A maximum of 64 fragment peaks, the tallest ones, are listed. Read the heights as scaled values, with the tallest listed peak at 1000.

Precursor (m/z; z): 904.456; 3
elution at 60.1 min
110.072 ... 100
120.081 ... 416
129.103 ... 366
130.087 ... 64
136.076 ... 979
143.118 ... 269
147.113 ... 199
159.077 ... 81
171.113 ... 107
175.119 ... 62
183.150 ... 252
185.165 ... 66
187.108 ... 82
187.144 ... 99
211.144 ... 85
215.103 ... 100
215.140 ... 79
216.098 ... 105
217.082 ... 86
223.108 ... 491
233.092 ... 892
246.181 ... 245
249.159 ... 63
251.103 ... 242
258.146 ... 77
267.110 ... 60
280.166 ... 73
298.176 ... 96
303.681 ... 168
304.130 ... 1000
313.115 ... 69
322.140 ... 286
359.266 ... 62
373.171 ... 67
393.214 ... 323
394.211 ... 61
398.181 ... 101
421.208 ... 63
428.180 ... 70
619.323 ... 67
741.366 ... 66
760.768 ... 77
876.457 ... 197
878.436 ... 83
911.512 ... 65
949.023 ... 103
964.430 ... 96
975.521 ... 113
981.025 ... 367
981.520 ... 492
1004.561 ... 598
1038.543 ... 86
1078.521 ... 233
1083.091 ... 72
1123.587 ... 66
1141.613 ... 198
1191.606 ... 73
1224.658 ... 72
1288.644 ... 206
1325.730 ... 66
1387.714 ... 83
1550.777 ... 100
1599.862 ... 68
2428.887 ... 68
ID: YSAVDTNPLSLYVM(ox)HPFWNTIVK
Certainty: confident
Elemental formula: C127H187N29O35S | Calculated monoisotopic mass: 2710.3465 Da | Source protein: Ethanolaminephosphotransferase 1 (SELENOI, Q9C0D9) | Residues: 20-42 | Measured neutral mass: 2710.346 Da | Residues whose order the peaks leave open: Y1-S2, D5-N7, P8-L11, P16-T20
Ions assigned: 304.130 b3-H2O | 136.076 imm(Y) | 233.092 b2-H2O | 1004.561 y8 | 981.520 y16++ isotope | 223.108 a2 | 120.081 imm(F) | 981.025 y16++ | 129.103 y1-H2O | 393.214 a4 | 322.140 b3 | 143.118 AV-CO internal | 183.150 PL-CO internal | 246.181 y2 | 251.103 b2 | 1288.644 y10 | 147.113 y1 | 1141.613 y9 | 171.113 AV internal | 216.098 TN internal | 949.023 y16-CH4SO++ | 215.103 VD internal | 1550.777 y12 | 110.072 imm(H) | 187.144 TI-CO internal | 298.176 PLS internal | 217.082 DT internal | 211.144 PL internal | 1387.714 y11 | 187.108 VD-CO internal | 159.077 SA internal | 215.140 TI internal | 258.146 SAV internal | 280.166 PLS-H2O internal | 1224.658 y10-CH4SO | 428.180 DTNP internal | 1599.862 y13-CH4SO | 373.171 SAVD internal | 130.087 y1-NH3 | 421.208 b4 | 359.266 y3

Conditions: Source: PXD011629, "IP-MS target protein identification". Conditions of this sample: material: SDS-PAGE gel band of immunoprecipitate; treatment: immunoprecipitation with monoclonal antibody; extract: antibody pull-down, in-gel digest. Proteins were digested with trypsin. Fragmentation used: HCD.